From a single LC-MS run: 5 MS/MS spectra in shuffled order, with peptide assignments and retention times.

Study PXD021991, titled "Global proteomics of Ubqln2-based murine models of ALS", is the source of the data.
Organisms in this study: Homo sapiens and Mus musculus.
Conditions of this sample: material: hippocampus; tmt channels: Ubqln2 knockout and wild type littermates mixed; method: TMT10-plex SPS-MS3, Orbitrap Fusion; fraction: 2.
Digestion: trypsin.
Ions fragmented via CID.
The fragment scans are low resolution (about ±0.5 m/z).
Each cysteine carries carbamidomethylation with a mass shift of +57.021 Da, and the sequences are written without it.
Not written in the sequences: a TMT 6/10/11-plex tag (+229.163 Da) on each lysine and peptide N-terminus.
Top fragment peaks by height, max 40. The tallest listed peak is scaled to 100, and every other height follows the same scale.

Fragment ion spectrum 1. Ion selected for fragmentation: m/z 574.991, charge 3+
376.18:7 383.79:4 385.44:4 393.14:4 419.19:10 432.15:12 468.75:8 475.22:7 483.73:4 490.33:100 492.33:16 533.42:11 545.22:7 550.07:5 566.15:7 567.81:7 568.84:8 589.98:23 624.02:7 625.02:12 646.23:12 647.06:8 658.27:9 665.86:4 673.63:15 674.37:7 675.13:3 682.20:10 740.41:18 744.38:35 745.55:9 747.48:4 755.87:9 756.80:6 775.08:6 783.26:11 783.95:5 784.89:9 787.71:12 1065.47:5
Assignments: 589.98 b9^2 | 740.41 b5 | 492.33 y8^2 | 432.15 y3 | 646.23 b10^2 | 533.42 b8^2 | 419.19 b6^2 | 658.27 y5 | 468.75 b7^2 | 545.22 y4 | 775.08 b12^2 | 1065.47 b8 | 550.07 y9^2
Top hit: PQGLDPVEILQER (very strong, 99%)
tR = 111.0 min

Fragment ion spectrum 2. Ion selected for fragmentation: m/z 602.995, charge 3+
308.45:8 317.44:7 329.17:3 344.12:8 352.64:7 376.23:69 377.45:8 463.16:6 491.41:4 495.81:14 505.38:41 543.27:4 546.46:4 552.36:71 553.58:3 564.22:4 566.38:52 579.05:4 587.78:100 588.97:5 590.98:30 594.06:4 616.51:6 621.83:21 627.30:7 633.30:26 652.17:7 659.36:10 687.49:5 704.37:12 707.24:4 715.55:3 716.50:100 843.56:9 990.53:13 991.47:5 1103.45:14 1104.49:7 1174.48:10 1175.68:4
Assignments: 716.50 b10^2 | 587.78 b8^2 | 552.36 b7^2 | 376.23 y1 | 505.38 y2 | 590.98 y8^2 | 633.30 y3 | 1103.45 b7 | 495.81 b6^2 | 990.53 b6 | 704.37 y4 | 1174.48 b8 | 843.56 b5 | 627.30 b3 | 352.64 y4^2 | 1104.49 b7 13C | 687.49 y4-17 | 991.47 b6 13C | 707.24 b10-18^2 | 543.27 b7-18^2
Top hit: SYFSEFLAQEK (very strong, 99%)
tR = 112.4 min

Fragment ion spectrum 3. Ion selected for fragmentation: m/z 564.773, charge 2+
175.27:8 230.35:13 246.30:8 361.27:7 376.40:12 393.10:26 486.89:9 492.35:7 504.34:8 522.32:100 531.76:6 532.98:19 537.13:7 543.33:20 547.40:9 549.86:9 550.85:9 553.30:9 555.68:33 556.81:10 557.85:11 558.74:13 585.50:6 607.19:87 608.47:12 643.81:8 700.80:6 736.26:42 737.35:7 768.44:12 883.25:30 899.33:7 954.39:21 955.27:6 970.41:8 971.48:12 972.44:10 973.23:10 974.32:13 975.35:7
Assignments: 522.32 y4 | 607.19 b3 | 736.26 b4 | 555.68 precursor-18^2 | 883.25 b5 | 393.10 y3 | 954.39 b6 | 768.44 y6 | 175.27 y1 | 246.30 y2 | 492.35 b2 | 361.27 b1 | 737.35 b4 13C | 955.27 b6 13C
Top hit: MMDEFAR (very strong, 99%)
tR = 41.6 min

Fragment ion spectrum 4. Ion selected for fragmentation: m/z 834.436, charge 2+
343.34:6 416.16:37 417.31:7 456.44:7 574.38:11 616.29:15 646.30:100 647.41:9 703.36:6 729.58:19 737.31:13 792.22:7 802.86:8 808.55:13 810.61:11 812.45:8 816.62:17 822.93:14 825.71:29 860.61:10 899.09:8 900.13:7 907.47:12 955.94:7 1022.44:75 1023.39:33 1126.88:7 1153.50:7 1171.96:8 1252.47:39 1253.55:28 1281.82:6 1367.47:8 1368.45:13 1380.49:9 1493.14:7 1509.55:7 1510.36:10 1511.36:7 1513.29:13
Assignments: 646.30 y5 | 1022.44 b8 | 1252.47 y11 | 416.16 b2 | 1023.39 b8 13C | 825.71 precursor-18^2 | 1253.55 y11 13C | 737.31 b5 | 808.55 b6 | 907.47 b7 | 574.38 b4 | 860.61 y7 | 1380.49 b11 | 647.41 y5 13C | 1367.47 y12 | 417.31 b2 13C | 1153.50 b9
Top hit: ADGTYAVDMQVLR (very strong, 99%)
tR = 75.2 min

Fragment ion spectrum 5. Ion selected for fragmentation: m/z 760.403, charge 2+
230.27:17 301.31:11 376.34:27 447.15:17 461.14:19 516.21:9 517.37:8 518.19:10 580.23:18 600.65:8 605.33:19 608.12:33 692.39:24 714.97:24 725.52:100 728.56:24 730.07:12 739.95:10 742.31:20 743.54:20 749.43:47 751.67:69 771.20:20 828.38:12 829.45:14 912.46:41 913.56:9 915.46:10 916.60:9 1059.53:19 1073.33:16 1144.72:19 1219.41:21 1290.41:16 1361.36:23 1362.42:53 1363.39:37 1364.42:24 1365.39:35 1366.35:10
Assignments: 751.67 precursor-18^2 | 749.43 y6 | 912.46 y7 | 608.12 b3 | 376.34 y1 | 692.39 y5 | 1219.41 y9 | 771.20 b4 | 461.14 b2 | 605.33 y4 | 1059.53 y8 | 1144.72 b9 | 580.23 a3 | 447.15 y2 | 1073.33 b8 | 828.38 b5 | 301.31 b1 | 518.19 y3 | 915.46 b6 | 913.56 y7 13C
Top hit: ACFYGSSAAK (very strong, 99%)
tR = 34.1 min